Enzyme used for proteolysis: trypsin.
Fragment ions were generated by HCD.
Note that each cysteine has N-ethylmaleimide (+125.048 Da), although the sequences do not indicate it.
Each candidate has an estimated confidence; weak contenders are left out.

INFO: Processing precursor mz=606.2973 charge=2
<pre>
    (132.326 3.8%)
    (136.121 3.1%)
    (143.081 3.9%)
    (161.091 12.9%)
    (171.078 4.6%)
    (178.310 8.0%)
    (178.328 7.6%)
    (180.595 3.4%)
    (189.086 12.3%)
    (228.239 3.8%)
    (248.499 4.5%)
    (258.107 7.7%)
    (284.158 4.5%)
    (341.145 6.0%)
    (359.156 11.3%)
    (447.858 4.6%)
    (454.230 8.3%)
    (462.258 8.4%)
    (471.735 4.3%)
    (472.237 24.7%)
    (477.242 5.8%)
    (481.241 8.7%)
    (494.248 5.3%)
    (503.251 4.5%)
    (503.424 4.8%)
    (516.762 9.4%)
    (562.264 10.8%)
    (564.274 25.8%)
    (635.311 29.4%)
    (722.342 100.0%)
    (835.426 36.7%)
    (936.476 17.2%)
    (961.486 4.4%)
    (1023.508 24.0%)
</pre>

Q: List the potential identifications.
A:
  TSSTLSASTNSR | 99%

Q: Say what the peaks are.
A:
a2 161.09
b2-H2O 171.08
b2 189.09
b3-H2O 258.11
b4-H2O 359.16
b5-H2O 472.24
y4 477.24
y10-H2O^2 503.25
y5 564.27
y6 635.31
y7 722.34
y8 835.43
y9 936.48
y10 1023.51

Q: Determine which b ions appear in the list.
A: b2.

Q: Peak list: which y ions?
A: y4, y5, y6, y7, y8, y9 and y10.

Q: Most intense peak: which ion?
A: m/z 722.342 is labelled y7, which refers to the last 7 residues (SASTNSR), charge 1+.

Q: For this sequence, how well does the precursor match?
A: The calculated m/z equals 606.2968; accordingly, the error equals +0.9 ppm.